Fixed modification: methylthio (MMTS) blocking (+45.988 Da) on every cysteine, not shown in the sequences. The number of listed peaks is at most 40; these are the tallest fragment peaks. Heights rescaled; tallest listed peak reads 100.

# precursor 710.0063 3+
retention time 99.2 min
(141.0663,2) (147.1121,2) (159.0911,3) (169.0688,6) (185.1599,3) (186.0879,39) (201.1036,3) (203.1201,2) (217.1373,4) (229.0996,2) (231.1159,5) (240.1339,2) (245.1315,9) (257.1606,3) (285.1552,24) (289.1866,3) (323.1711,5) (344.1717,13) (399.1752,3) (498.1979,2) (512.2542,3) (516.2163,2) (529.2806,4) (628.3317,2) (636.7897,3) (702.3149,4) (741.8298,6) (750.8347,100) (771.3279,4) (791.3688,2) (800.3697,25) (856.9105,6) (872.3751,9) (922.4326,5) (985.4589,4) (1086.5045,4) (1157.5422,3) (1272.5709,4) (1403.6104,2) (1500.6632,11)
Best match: ANVMLVPMDATITHDDDAAK (prob. 0.99)
Formula: C89H146N24O32S2
Calculated mass: 2126.9976 Da
Precursor mass error: -0.3 ppm
Bond coverage: 14 of 19
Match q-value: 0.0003
Protein: SCP domain-containing protein (HPBE_LOCUS2941, A0A183F9U8)
Location: 107-126
Residues whose order the peaks leave open: A1-N2, H14-D17
Peak assignments:
| m/z | ion |
|---|---|
| 750.8347 | y14²⁺ |
| 186.0879 | b2 |
| 800.3697 | y15²⁺ |
| 285.1552 | b3 |
| 1500.6632 | y14 |
| 245.1315 | int. ML |
| 872.3751 | y8 |
| 741.8298 | y14-H2O²⁺ |
| 856.9105 | y16²⁺ |
| 922.4326 | y17²⁺ |
| 231.1159 | int. VM |
| 1272.5709 | y12 |
| 529.2806 | b5 |
| 1086.5045 | y10 |
| 702.3149 | y13²⁺ |
| 771.3279 | y7 |
| 985.4589 | y9 |
| 217.1373 | int. ML-CO |
| 636.7897 | y12²⁺ |
| 201.1036 | int. PM-CO |
| 1157.5422 | y11 |
| 512.2542 | b5-NH3 |
| 289.1866 | y3 |
| 257.1606 | a3 |
| 147.1121 | y1 |
| 203.1201 | int. VM-CO |
| 1403.6104 | y13 |
| 229.0996 | int. PM |
| 516.2163 | int. PMDAT |
| 791.3688 | y15-H2O²⁺ |

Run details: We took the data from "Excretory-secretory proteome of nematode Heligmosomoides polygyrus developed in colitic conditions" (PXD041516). The sample derives from Heligmosomoides polygyrus bakeri. Recorded for this sample: material: excretory-secretory products; time: L4 stage (6 days post infection). Digestion of the proteins employed trypsin. Data were collected on LTQ Orbitrap Elite.